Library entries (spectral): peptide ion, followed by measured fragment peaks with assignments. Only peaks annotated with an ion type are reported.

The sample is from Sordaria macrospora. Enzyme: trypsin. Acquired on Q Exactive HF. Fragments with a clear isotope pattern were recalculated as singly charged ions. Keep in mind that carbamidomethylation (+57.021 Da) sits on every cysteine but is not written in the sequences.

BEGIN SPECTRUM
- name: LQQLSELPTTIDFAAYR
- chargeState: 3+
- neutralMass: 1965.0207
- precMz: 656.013
136.08; 0.09 (immonium Y) | 171.11; 0.10 (internal PT-28) | 173.13; 0.12 (internal LS-28)
175.12; 0.22 (y1) | 181.10; 0.09 (internal PT-18) | 199.07; 0.07 (internal SE-18)
199.11; 0.53 (internal PT) | 201.12; 0.08 (internal LS) | 217.08; 0.10 (internal SE)
225.12; 0.10 (b2-17) | 242.15; 0.32 (b2) | 257.12; 0.07 (internal QQ)
312.15; 0.10 (internal LSE-18) | 330.17; 0.11 (internal LSE) | 353.18; 0.09 (b3-17)
370.21; 0.19 (b3) | 409.22; 0.15 (y3) | 458.23; 0.07 (internal QLSE)
480.26; 0.24 (y4) | 483.29; 0.09 (b4) | 627.32; 0.64 (y5)
681.36; 0.12 (b6-18) | 682.35; 0.10 (b6-17) | 699.36; 0.22 (b6)
742.35; 1.00 (y6) | 812.45; 0.22 (b7) | 855.43; 0.39 (y7)
956.48; 0.44 (y8) | 1057.53; 0.33 (y9) | 1136.57; 0.30 (y10-18)
1154.59; 0.52 (y10)
END SPECTRUM
Probability correct: 99%

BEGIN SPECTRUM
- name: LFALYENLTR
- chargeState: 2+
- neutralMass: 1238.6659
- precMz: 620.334
175.12; 0.38 (y1) | 233.16; 0.96 (a2) | 261.16; 0.77 (b2)
332.20; 0.35 (b3) | 490.26; 0.33 (y8^2) | 632.34; 0.31 (y5)
795.40; 0.84 (y6) | 908.48; 0.56 (y7) | 961.50; 0.22 (y8-18)
979.52; 1.00 (y8)
END SPECTRUM
Probability correct: 90%

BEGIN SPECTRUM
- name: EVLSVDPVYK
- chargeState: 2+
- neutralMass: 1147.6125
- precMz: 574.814
84.05; 0.16 (immonium E-18) | 84.08; 0.22 (immonium K-17) | 86.10; 1.00 (immonium L/I)
102.06; 0.17 (a1) | 129.10; 0.42 (y1-18) | 130.09; 0.13 (y1-17)
136.08; 0.45 (immonium Y) | 147.11; 0.39 (y1) | 201.12; 0.79 (a2)
211.11; 0.14 (b2-18) | 229.12; 0.27 (b2) | 310.18; 0.19 (y2)
506.30; 0.65 (y4) | 566.31; 0.05 (precursor-17^2) | 621.32; 0.17 (y5)
720.39; 0.15 (y6) | 807.43; 0.48 (y7) | 920.51; 0.30 (y8)
END SPECTRUM
Probability correct: 99%

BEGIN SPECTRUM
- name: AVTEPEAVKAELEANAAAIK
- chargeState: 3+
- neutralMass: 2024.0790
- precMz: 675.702
143.12; 0.25 (a2) | 147.11; 0.06 (y1) | 171.11; 0.15 (b2)
254.15; 0.10 (b3-18) | 260.20; 0.05 (y2) | 272.16; 0.07 (b3)
298.14; 0.19 (internal PEA) | 331.24; 0.04 (y3) | 383.19; 0.07 (b4-18)
397.21; 0.09 (internal PEAV) | 614.85; 0.07 (y12^2) | 658.39; 0.10 (y7)
787.43; 0.08 (y8) | 900.51; 0.08 (y9) | 1029.56; 0.08 (y10)
1100.59; 0.17 (y11) | 1228.69; 0.16 (y12) | 1398.80; 0.07 (y14)
1527.84; 0.05 (y15) | 1624.89; 1.00 (y16) | 1735.92; 0.06 (y17-18)
1753.94; 0.03 (y17) | 1854.98; 0.32 (y18)
END SPECTRUM
Probability correct: 99%

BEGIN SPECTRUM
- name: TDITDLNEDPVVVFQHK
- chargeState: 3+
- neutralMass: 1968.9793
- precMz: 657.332
147.11; 0.06 (y1) | 169.13; 0.11 (internal PV-28) | 187.15; 0.09 (internal IT-28)
189.09; 0.21 (a2) | 197.13; 0.13 (internal PV) | 199.07; 0.04 (b2-18)
201.12; 0.25 (internal DI-28) | 215.14; 0.13 (internal IT) | 216.10; 0.04 (internal NE-28)
217.08; 0.47 (b2) | 226.08; 0.05 (internal NE-18) | 228.13; 0.07 (internal LN)
229.12; 0.13 (internal DI) | 244.09; 0.18 (internal NE) | 266.16; 0.09 (y2-18)
284.17; 0.23 (y2) | 296.20; 0.08 (internal PVV) | 312.16; 0.14 (b3-18)
330.17; 0.26 (b3) | 343.16; 0.04 (internal DLN) | 359.12; 0.09 (internal NED)
394.22; 0.07 (y3-18) | 395.20; 0.06 (y3-17) | 412.23; 0.09 (y3)
413.19; 0.09 (internal FQH) | 431.22; 0.09 (b4) | 472.20; 0.07 (internal DLNE)
512.26; 0.06 (internal VFQH) | 528.23; 0.07 (b5-18) | 546.24; 0.08 (b5)
559.30; 0.38 (y4) | 641.32; 0.05 (b6-18) | 670.39; 0.04 (internal PVVVFQ)
757.44; 0.46 (y6) | 856.51; 0.10 (y7) | 953.56; 1.00 (y8)
1068.58; 0.30 (y9) | 1197.63; 0.08 (y10) | 1311.67; 0.06 (y11)
END SPECTRUM
Probability correct: 99%

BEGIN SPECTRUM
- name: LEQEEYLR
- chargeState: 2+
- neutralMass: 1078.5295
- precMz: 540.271
84.05; 0.17 (immonium E-18) | 86.10; 1.00 (immonium L/I) | 101.07; 0.14 (immonium Q)
102.06; 0.14 (immonium E) | 136.08; 0.29 (immonium Y) | 158.09; 0.03 (y1-17)
175.12; 0.36 (y1) | 215.14; 0.51 (a2) | 230.11; 0.06 (internal EQ-28)
240.10; 0.08 (internal EQ-18) | 243.13; 0.16 (b2) | 258.11; 0.03 (internal EQ)
288.20; 0.20 (y2) | 451.27; 0.21 (y3) | 562.30; 0.04 (y4-18)
580.31; 0.27 (y4) | 709.35; 0.34 (y5) | 819.40; 0.32 (y6-18)
820.39; 0.15 (y6-17) | 837.41; 0.55 (y6) | 948.44; 0.03 (y7-18)
966.45; 0.17 (y7)
END SPECTRUM
Probability correct: 99%